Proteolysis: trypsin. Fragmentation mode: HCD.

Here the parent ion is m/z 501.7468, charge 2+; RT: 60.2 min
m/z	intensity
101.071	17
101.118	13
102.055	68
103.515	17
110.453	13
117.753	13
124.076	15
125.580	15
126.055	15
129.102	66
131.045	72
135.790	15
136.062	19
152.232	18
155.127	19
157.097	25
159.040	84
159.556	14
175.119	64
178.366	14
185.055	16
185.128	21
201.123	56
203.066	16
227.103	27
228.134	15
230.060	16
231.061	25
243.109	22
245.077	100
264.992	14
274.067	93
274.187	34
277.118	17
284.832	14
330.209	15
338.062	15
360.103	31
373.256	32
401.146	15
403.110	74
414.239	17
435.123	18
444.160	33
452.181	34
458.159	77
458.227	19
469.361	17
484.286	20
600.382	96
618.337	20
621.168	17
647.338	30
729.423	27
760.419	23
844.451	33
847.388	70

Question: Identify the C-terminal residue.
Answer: R, arginine.

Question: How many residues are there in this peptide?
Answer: Its length is 8 residues.

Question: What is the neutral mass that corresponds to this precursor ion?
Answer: Taking the proton mass 1.00728 off the m/z and then multiplying by 2 gives 1001.479 Da.

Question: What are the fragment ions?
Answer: 600.382 y5, 274.067 b2, 159.040 b1, 403.110 b3, 131.045 a1, 102.055 imm E, 175.119 y1, 274.187 y2, 844.451 y7, 373.256 y3, 729.423 y6, 484.286 y4-17, 101.071 imm Q

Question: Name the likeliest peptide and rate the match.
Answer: [Carbamyl]-DDEVQVVR [confident, 99%]

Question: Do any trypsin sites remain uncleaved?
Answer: It has none.

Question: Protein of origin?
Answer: Ribosomal protein uL24-like (RPL26L1, Q9UNX3), residues 52 to 59; the same sequence is also encoded elsewhere (other genes: 1).

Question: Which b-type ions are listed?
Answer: b1, b2 and b3.

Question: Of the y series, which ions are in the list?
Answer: y1, y2, y3, y5, y6 and y7.